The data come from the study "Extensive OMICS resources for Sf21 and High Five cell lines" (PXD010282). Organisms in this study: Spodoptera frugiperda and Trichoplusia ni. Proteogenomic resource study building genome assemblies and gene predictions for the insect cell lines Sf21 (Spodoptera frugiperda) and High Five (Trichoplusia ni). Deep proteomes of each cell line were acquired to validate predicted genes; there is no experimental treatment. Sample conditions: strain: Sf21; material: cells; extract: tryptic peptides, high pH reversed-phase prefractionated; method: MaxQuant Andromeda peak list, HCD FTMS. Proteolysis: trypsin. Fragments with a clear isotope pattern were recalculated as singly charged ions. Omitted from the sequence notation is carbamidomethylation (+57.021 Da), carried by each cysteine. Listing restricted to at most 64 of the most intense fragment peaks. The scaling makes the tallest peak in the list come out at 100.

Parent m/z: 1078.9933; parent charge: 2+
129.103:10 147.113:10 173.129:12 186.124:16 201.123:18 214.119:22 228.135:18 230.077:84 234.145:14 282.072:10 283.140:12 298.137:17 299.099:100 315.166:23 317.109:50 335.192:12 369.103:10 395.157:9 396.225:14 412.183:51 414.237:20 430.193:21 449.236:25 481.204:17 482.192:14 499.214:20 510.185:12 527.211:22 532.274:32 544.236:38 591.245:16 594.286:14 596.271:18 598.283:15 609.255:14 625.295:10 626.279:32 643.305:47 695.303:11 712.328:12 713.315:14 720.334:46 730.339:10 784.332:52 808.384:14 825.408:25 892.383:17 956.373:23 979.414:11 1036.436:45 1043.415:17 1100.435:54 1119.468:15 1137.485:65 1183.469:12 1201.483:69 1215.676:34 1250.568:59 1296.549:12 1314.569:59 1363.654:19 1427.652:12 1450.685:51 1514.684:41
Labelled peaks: 147.113: y1 +K, 234.145: y2 +S, 335.192: y3 +T, 449.236: y4 +N, 596.271: y5 +M(+15.99), 784.332: y7 +GM, 1043.415: y10 +SGD, 1100.435: y11 +G, 1201.483: y12 +T, 1314.569: y13 +I, 1427.652: y14 +I, 1514.684: y15 +S, 230.077: b2 +ND, 317.109: b3 +S, 430.193: b4 +L, 544.236: b5 +N, 643.305: b6 +V, 730.339: b7 +S, 129.103: y1-H2O, 532.274: y5-CH4SO, 720.334: y7-CH4SO, 892.383: y9-CH4SO, 979.414: y10-CH4SO, 1036.436: y11-CH4SO, 1137.485: y12-CH4SO, 1183.469: y12-H2O, 1250.568: y13-CH4SO, 1296.549: y13-H2O, 1363.654: y14-CH4SO, 1450.685: y15-CH4SO, 299.099: b3-H2O, 412.183: b4-H2O, 527.211: b5-NH3, 625.295: b6-H2O, 626.279: b6-NH3, 712.328: b7-H2O, 713.315: b7-NH3, 825.408: b8-H2O, 173.129: SL-CO internal, 186.124: NV-CO internal, 201.123: SL internal, 214.119: NV internal, 228.135: LN internal, 315.166: SLN internal, 414.237: SLNV internal
Sequences that fit:
#1 NDSLNVSIITGSGDGMM(+15.99)NTSK, strong, 95%
Mods: oxidation on M17; Calculated mass: 2155.9725 Da; Share of listed intensity explained: 83%; Cleavages seen: 16 of 20; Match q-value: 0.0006; Measured neutral mass: 2155.972 Da